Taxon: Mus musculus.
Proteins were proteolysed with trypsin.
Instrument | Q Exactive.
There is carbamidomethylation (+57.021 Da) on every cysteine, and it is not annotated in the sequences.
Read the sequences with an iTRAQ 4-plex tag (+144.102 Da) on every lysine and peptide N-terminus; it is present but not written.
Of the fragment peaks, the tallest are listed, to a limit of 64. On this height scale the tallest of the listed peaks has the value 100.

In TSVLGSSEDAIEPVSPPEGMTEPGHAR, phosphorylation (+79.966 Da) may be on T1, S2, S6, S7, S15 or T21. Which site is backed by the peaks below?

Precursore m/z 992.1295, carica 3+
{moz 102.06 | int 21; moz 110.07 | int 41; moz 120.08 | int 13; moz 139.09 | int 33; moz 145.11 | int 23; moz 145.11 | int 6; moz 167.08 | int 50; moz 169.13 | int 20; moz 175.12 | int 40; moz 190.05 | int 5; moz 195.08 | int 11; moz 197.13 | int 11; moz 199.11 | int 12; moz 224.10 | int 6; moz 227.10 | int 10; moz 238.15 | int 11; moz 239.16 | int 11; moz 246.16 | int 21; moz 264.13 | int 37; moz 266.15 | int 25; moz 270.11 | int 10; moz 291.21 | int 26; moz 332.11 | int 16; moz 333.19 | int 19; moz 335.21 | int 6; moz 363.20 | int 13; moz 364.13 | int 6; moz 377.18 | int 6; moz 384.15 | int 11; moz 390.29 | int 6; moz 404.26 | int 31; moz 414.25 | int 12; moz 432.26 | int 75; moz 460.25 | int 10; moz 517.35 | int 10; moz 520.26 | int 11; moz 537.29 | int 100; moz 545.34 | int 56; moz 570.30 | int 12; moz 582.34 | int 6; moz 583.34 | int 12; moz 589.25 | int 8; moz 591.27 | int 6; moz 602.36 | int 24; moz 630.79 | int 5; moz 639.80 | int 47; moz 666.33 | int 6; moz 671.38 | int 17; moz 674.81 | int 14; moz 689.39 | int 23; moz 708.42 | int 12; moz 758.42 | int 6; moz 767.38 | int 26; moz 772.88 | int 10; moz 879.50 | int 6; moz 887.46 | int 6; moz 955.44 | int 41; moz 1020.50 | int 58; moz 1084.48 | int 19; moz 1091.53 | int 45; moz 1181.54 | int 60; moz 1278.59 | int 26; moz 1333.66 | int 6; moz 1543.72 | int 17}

There is a fit between y12 2+ at 639.80, y9 at 955.44 and y11 at 1181.54 and S15, and none between y12 2+ at 639.80, y9 at 955.44 and y11 at 1181.54 and T21. Localization to S15 is in line with b9 at 1020.50, b10 at 1091.53 and b12 at 1333.66; localization to S7 is not. A fit to b6 at 689.39, b9 at 1020.50 and b10 at 1091.53 is obtained with S15 and not with S6. Site = S15; peptide = TSVLGSSEDAIEPVS[Phospho]PPEGMTEPGHAR.

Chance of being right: 99%
Peak labels: immonium E (102.06); immonium H (110.07); cleaved tag (145.11); internal PV-CO (169.13); y1 (175.12); internal PV (197.13); internal EP-CO (199.11); internal EP (227.10); b1 (246.16); internal SED (332.11); b2 (333.19); internal PVS[Phospho] (364.13); a3 (404.26); b3-H2O (414.25); b3 (432.26); a4 (517.35); y5-NH3 (520.26); y5 (537.29); b4 (545.34); y11 2+ (591.27); b5 (602.36); y12-H2O 2+ (630.79); y12 2+ (639.80); y6 (666.33); b6-H2O (671.38); b6 (689.39); b7-H2O (758.42); y7 (767.38); b8-H2O (887.46); y9 (955.44); b9 (1020.50); y10 (1084.48); b10 (1091.53); y11 (1181.54); y12 (1278.59); b12 (1333.66); y15-H3PO4 (1543.72)